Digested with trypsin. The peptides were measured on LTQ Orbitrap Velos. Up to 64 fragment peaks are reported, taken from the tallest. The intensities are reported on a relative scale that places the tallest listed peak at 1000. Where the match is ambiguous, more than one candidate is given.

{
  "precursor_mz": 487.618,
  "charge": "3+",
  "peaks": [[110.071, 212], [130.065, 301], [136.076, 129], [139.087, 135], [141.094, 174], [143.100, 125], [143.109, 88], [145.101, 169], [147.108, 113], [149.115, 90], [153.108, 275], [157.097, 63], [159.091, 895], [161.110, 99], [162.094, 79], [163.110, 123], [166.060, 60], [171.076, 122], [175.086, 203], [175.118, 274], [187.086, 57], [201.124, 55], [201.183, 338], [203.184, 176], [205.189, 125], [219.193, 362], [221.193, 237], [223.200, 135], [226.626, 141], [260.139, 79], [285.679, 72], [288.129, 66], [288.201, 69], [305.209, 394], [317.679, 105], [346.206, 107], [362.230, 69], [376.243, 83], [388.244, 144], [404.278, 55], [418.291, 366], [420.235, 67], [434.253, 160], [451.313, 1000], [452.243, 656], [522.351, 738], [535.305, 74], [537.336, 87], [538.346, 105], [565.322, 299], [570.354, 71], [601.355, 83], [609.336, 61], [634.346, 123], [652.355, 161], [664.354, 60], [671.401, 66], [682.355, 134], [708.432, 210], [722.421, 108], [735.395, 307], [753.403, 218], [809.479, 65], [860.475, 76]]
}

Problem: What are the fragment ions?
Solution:
m/z 451.313: y1+ +K(itraq8)
m/z 522.351: y2+ +A
m/z 708.432: y3+ +W
m/z 809.479: y4+ +T
m/z 452.243: b1+ +(itraq8)-M(ox)
m/z 565.322: b2+ +L
m/z 652.355: b3+ +S
m/z 753.403: b4+ +T
m/z 346.206: y3-NH3++
m/z 634.346: b3-H2O+
m/z 735.395: b4-H2O+
m/z 537.336: a2+
m/z 288.129: internal-TW
m/z 159.091: imm. W
m/z 305.209: cleaved tag

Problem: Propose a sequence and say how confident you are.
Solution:
1. (itraq8)-M(ox)LSTWAK(itraq8)	99%

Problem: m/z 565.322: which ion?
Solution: For m/z 565.322, the assignment is b2+: the first 2 residues (ML), charge 1+.

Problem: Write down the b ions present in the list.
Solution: b1, b2, b3 and b4.

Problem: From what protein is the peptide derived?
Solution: Long-chain acyl-CoA synthetase 4 (U5TS58), residues 339 to 345.

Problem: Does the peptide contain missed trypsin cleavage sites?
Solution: The peptide contains none.